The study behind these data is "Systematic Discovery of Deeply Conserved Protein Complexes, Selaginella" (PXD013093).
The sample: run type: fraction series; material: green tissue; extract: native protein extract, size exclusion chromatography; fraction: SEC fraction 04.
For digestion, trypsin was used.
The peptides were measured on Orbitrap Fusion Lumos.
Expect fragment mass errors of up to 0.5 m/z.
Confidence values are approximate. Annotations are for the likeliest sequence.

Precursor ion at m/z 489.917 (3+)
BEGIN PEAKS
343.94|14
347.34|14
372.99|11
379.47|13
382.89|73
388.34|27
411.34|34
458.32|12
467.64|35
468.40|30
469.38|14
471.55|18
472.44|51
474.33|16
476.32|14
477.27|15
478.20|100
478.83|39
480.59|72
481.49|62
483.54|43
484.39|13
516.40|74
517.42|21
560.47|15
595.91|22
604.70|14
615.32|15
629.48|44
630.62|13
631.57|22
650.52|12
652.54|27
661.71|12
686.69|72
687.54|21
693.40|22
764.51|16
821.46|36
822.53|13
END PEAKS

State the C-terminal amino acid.
That is lysine (K).

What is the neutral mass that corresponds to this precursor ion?
In daltons, 1466.729, from (m/z − 1.00728) × 3.

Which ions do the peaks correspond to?
y4	388.34
y5 +Q	516.40
y6 +L	629.48
y7 +G	686.69
y7(2+)	343.94
y8(2+) +A	379.47
b7-18(2+)	347.34
b12-18(2+)	560.47
b14-18(2+)	652.54
y13(2+) or b13(2+)	604.70
y5 iso1	517.42
y6 iso1	630.62
y7 iso1	687.54

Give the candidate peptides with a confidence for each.
EMGHAANAGLQGALK, 99%

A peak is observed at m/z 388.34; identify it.
Peak at m/z 388.34, assigned y4: the last 4 residues (GALK), charge 1+.

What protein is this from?
L-ascorbate peroxidase (SELMODRAFT_108251, D8S4D0), residues 127 to 141; it is shared, with other genes numbering 1.

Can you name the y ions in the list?
y4, y5, y6, y7 and y8.

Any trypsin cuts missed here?
No, none.